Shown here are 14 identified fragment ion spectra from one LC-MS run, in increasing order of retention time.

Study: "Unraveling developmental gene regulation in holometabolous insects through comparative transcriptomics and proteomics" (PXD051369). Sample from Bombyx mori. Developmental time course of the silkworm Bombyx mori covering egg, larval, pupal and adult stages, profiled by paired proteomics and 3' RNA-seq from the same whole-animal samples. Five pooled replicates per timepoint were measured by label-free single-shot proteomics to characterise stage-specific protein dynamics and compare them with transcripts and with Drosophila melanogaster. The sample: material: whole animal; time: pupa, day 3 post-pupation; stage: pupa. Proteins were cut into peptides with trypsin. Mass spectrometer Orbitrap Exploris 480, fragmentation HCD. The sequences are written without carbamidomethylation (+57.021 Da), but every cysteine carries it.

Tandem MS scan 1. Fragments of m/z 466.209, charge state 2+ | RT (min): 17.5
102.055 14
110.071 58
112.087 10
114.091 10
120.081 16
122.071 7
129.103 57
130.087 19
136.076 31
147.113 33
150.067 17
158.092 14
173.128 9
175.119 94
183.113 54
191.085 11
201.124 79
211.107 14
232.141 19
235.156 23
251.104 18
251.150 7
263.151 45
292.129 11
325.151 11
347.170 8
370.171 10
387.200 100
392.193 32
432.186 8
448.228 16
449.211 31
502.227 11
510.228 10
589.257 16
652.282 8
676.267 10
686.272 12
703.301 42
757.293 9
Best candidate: EVNSDPDR
P(correct): 0.99
Other candidates: nothing close
Ions assigned:
175.119 → y1
387.200 → y3
502.227 → y4
589.257 → y5
703.301 → y6
757.293 → b7
158.092 → y1-NH3
370.171 → y3-NH3
686.272 → y6-NH3
211.107 → b2-H2O
325.151 → b3-H2O
102.055 → a1
201.124 → a2
112.087 → imm R-NH3

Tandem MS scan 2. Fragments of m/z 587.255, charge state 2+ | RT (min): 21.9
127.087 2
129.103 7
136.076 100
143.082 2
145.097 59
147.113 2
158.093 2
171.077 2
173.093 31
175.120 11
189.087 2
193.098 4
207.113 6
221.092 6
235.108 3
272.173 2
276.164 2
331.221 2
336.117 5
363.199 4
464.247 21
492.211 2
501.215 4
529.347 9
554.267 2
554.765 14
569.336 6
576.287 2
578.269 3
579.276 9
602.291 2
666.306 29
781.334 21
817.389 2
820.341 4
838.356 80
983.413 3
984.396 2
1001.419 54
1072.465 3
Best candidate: TAYGDSDTSTR
P(correct): 0.99
Other candidates: nothing close
Ions assigned:
175.120 → y1
276.164 → y2
363.199 → y3
464.247 → y4
579.276 → y5
666.306 → y6
781.334 → y7
838.356 → y8
1001.419 → y9
501.215 → y9^2
1072.465 → y10
173.093 → b2
158.093 → y1-NH3
820.341 → y8-H2O
983.413 → y9-H2O
984.396 → y9-NH3
492.211 → y9-H2O^2
145.097 → a2
171.077 → internal-TS-H2O
189.087 → internal-TS
193.098 → internal-YG-CO
207.113 → internal-AY-CO
221.092 → internal-YG
235.108 → internal-AY
336.117 → internal-YGD
136.076 → imm Y

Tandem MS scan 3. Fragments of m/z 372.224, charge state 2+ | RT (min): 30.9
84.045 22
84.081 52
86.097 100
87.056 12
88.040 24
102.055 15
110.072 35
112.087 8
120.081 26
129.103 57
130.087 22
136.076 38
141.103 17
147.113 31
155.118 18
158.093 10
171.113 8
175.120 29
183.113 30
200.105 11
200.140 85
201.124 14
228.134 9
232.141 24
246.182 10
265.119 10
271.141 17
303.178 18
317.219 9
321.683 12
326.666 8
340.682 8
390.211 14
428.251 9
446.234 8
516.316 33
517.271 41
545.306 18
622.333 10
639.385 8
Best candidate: NIAQAVK
P(correct): 0.99
Other candidates: nothing close
Ions assigned:
147.113 → y1
246.182 → y2
317.219 → y3
516.316 → y5
228.134 → b2
129.103 → y1-H2O
130.087 → y1-NH3
428.251 → y4-NH3
87.056 → a1
200.140 → a2
271.141 → internal-AQA
84.045 → imm Q-NH3
84.081 → imm K-NH3
86.097 → imm L/I

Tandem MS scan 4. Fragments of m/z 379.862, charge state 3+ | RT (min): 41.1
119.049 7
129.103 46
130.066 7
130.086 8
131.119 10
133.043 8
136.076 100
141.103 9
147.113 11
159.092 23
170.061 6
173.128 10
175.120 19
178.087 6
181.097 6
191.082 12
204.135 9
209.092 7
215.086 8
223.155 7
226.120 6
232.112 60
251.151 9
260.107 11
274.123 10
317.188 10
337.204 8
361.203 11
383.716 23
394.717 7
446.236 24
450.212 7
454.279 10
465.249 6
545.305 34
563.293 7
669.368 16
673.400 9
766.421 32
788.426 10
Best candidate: YWDKVEAAR
P(correct): 0.99
Other candidates: nothing close
Ions assigned:
175.120 → y1
446.236 → y4
545.305 → y5
673.400 → y6
337.204 → y6^2
788.426 → y7
394.717 → y7^2
136.076 → imm Y
159.092 → imm W

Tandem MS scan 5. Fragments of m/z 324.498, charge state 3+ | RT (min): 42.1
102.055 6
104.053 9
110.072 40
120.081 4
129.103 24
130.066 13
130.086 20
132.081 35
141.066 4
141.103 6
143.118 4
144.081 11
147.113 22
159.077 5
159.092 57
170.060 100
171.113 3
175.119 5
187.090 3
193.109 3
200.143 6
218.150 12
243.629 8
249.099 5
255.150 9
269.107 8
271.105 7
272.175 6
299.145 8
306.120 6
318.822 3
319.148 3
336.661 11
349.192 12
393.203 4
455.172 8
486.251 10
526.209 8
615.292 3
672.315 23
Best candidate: WLGEHMAK
P(correct): 0.99
Other candidates: nothing close
Ions assigned:
147.113 → y1
218.150 → y2
349.192 → y3
486.251 → y4
243.629 → y4^2
615.292 → y5
672.315 → y6
336.661 → y6^2
393.203 → y7^2
129.103 → y1-H2O
130.086 → y1-NH3
299.145 → y5-H2O^2
272.175 → a2
318.822 → precursor-NH3^3
143.118 → internal-LG-CO
171.113 → internal-LG
269.107 → internal-HM
455.172 → internal-GEHM
102.055 → imm E
104.053 → imm M
110.072 → imm H
159.092 → imm W

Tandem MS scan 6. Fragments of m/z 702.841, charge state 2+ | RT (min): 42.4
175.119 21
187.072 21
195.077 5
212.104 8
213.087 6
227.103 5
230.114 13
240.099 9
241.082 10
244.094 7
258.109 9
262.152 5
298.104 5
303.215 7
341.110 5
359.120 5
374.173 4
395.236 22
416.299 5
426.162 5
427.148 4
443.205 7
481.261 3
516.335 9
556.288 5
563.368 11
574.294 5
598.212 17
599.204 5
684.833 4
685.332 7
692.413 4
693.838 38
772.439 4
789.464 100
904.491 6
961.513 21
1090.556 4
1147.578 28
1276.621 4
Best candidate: QEGEGDPEFIKR
P(correct): 0.99
Other candidates: nothing close
Ions assigned:
175.119 → y1
303.215 → y2
416.299 → y3
563.368 → y4
692.413 → y5
789.464 → y6
395.236 → y6^2
904.491 → y7
961.513 → y8
481.261 → y8^2
1090.556 → y9
1147.578 → y10
574.294 → y10^2
1276.621 → y11
258.109 → b2
772.439 → y6-NH3
240.099 → b2-H2O
241.082 → b2-NH3
298.104 → b3-NH3
426.162 → b4-H2O
427.148 → b4-NH3
598.212 → b6-H2O
230.114 → a2
693.838 → precursor-H2O^2
187.072 → internal-EG
213.087 → internal-DP
227.103 → internal-PE
244.094 → internal-GEG
359.120 → internal-GEGD
374.173 → internal-PEF

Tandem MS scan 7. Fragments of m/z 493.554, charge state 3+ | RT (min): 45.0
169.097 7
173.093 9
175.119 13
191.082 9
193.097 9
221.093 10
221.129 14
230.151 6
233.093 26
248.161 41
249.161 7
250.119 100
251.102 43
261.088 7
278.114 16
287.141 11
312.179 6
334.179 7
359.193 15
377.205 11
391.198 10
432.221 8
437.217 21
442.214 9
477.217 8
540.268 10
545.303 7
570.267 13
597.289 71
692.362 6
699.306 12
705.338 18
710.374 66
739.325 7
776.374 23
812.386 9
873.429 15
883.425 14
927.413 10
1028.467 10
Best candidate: DYTATDLEEEHR
P(correct): 0.99
Other candidates: nothing close
Ions assigned:
175.119 → y1
312.179 → y2
570.267 → y4
699.306 → y5
812.386 → y6
927.413 → y7
1028.467 → y8
261.088 → b2-H2O
251.102 → a2
Looks chimeric with: NYLGYETK [z=2] - y2 248.161, b2 278.114, y3 377.205, b3 391.198, y4 540.268, y5 597.289, y6 710.374

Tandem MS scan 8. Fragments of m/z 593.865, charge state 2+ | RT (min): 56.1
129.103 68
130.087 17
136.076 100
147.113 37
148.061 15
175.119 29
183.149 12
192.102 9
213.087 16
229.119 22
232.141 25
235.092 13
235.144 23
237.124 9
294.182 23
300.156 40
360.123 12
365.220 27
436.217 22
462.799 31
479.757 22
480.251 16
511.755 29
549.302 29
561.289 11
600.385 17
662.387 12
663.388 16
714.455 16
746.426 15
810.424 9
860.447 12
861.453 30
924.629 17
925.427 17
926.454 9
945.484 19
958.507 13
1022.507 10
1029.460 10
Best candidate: YVPIKIGTAPK
P(correct): 0.90
Other candidates: nothing close
Ions assigned:
147.113 → y1
462.799 → y9^2
714.455 → b6
129.103 → y1-H2O
130.087 → y1-NH3
235.144 → a2
136.076 → imm Y

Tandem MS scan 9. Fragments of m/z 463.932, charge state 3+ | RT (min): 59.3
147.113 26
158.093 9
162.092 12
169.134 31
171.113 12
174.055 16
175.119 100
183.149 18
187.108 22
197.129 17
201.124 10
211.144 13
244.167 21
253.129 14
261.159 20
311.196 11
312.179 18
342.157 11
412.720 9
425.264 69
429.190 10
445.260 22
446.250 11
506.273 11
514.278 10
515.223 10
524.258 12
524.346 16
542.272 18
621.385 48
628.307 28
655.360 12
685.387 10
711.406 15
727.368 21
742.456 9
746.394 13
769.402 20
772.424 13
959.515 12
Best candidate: FGHSLINPVLHR
P(correct): 0.99
Other candidates: nothing close
Ions assigned:
175.119 → y1
312.179 → y2
425.264 → y3
621.385 → y5
311.196 → y5^2
342.157 → b3
429.190 → b4
542.272 → b5
655.360 → b6
769.402 → b7
158.093 → y1-NH3
514.278 → a5
169.134 → internal-PV-CO
197.129 → internal-PV
201.124 → internal-SL

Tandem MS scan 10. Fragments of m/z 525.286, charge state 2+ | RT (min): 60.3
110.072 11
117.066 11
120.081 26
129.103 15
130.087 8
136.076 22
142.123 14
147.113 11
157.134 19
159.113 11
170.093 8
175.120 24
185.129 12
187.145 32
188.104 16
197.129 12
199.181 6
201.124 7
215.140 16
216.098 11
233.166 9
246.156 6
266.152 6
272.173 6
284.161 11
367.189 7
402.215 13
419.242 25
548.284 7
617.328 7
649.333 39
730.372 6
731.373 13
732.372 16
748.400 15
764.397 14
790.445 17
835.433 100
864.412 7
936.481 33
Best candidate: ITSVTEPFR
P(correct): 0.99
Other candidates: nothing close
Ions assigned:
175.120 → y1
419.242 → y3
548.284 → y4
649.333 → y5
748.400 → y6
835.433 → y7
936.481 → y8
215.140 → b2
402.215 → y3-NH3
731.373 → y6-NH3
197.129 → b2-H2O
284.161 → b3-H2O
187.145 → a2
201.124 → internal-VT
120.081 → imm F

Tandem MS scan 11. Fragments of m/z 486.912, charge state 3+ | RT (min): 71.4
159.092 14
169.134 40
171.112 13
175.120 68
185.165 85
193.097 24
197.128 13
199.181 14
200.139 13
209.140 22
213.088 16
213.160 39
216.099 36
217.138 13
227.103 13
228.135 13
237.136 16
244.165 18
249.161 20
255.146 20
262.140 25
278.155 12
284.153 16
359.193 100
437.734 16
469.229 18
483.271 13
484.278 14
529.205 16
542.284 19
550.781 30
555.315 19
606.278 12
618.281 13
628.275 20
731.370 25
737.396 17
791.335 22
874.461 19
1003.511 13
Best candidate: (ac)-AADREIAAEDSIR
P(correct): 0.85
Other candidates: other 0.15
Ions assigned:
175.120 → y1
874.461 → y8
437.734 → y8^2
1003.511 → y9

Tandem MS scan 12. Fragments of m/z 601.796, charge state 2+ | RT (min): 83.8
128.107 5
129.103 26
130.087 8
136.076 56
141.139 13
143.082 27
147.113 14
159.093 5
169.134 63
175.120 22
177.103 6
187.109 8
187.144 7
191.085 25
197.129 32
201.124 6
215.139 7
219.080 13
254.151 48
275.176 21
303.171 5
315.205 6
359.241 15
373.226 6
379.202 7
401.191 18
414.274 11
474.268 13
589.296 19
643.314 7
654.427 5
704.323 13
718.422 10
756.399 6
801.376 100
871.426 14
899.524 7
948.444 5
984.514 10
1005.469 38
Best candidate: SMIDITYTMK
P(correct): 0.99
Other candidates: nothing close
Ions assigned:
147.113 → y1
379.202 → y3
643.314 → y5
756.399 → y6
871.426 → y7
984.514 → y8
219.080 → b2
129.103 → y1-H2O
130.087 → y1-NH3
191.085 → a2
136.076 → imm Y

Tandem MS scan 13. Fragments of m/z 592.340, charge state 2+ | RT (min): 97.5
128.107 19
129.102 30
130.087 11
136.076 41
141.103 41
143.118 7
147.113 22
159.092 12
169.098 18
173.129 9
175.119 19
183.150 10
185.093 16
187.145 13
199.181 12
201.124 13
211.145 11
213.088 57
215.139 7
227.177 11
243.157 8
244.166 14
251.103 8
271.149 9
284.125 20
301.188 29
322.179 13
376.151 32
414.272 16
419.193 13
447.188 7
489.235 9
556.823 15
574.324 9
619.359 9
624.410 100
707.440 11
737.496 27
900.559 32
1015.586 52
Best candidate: APDYLPLLGPK
P(correct): 0.99
Other candidates: nothing close
Ions assigned:
147.113 → y1
244.166 → y2
301.188 → y3
414.272 → y4
624.410 → y6
737.496 → y7
900.559 → y8
1015.586 → y9
556.823 → y10^2
169.098 → b2
284.125 → b3
447.188 → b4
129.102 → y1-H2O
130.087 → y1-NH3
141.103 → a2
419.193 → a4
183.150 → internal-LP-CO
185.093 → internal-PD-CO
199.181 → internal-LL-CO
211.145 → internal-LP
213.088 → internal-PD
227.177 → internal-LL
376.151 → internal-PDY
489.235 → internal-PDYL
136.076 → imm Y

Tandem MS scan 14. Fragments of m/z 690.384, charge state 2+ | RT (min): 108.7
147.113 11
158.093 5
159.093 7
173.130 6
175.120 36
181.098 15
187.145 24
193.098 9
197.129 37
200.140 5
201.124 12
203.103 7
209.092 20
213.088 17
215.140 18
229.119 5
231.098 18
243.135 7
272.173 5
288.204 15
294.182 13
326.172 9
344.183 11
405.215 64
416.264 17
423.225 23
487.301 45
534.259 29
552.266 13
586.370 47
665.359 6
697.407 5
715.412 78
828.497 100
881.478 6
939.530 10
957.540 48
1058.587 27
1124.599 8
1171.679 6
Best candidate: (pyro)-QPLTELEVAQLR
P(correct): 0.99
Other candidates: nothing close
Ions assigned:
175.120 → y1
288.204 → y2
416.264 → y3
487.301 → y4
586.370 → y5
715.412 → y6
828.497 → y7
957.540 → y8
1058.587 → y9
1171.679 → y10
209.092 → b2
423.225 → b4
552.266 → b5
665.359 → b6
158.093 → y1-NH3
697.407 → y6-H2O
939.530 → y8-H2O
405.215 → b4-H2O
534.259 → b5-H2O
181.098 → a2
294.182 → a3
187.145 → internal-LT-CO
197.129 → internal-LT-H2O
201.124 → internal-EV-CO
203.103 → internal-TE-CO
213.088 → internal-TE-H2O
215.140 → internal-LT
229.119 → internal-EV
231.098 → internal-TE
243.135 → internal-EL
326.172 → internal-LTE-H2O
344.183 → internal-LTE